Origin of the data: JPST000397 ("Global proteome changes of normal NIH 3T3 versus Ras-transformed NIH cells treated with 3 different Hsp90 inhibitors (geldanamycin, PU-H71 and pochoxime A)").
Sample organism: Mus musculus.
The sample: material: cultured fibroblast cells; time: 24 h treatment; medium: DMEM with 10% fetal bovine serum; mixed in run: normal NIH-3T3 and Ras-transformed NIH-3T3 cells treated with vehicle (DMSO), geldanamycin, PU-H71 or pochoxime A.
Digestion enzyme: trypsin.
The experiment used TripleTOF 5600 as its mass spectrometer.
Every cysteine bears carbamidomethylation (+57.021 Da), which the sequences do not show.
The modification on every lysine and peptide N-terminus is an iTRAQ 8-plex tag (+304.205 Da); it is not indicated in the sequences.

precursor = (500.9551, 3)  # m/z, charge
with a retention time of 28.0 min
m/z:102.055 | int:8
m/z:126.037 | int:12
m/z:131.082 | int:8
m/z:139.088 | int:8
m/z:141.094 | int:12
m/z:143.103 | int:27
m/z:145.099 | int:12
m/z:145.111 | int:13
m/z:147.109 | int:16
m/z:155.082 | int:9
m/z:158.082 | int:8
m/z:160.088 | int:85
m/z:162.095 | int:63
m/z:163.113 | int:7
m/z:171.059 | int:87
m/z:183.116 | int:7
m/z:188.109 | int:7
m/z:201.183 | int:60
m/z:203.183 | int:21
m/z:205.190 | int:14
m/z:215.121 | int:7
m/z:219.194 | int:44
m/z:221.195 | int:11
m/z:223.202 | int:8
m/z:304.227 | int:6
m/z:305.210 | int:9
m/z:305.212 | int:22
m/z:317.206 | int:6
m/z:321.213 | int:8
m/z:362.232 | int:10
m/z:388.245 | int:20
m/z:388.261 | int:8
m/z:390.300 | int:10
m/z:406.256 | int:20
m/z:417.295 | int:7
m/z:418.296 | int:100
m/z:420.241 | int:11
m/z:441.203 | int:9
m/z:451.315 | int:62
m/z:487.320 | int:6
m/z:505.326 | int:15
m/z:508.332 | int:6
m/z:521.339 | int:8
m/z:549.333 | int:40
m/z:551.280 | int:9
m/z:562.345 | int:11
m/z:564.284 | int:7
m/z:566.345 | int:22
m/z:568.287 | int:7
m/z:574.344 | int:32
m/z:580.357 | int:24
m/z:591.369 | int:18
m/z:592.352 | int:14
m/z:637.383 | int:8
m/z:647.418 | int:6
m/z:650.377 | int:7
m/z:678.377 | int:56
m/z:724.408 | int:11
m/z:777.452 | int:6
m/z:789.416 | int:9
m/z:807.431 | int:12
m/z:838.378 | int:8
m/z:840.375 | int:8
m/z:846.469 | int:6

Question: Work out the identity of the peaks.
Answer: 418.296 (b1+), 451.315 (y1+), 678.377 (b3+), 549.333 (b2+), 305.212 (intact tag), 566.345 (y2+), 724.408 (y4+), 390.300 (a1+), 102.055 (E immonium), 637.383 (y3+), 521.339 (a2+), 650.377 (a3+), 846.469 (b5-H2O+), 777.452 (b4+)

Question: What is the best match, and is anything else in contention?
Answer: LMEVSADK
Est. probability: 99%
Also possible: none

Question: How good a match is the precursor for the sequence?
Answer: Theory gives m/z 500.9566; the error is then -2.9 ppm.

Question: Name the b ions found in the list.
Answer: b1, b2, b3 and b4.

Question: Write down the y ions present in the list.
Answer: y1, y2, y3 and y4.

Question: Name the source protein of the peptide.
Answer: Lupus La protein homolog (Ssb, P32067), residues 79 to 86.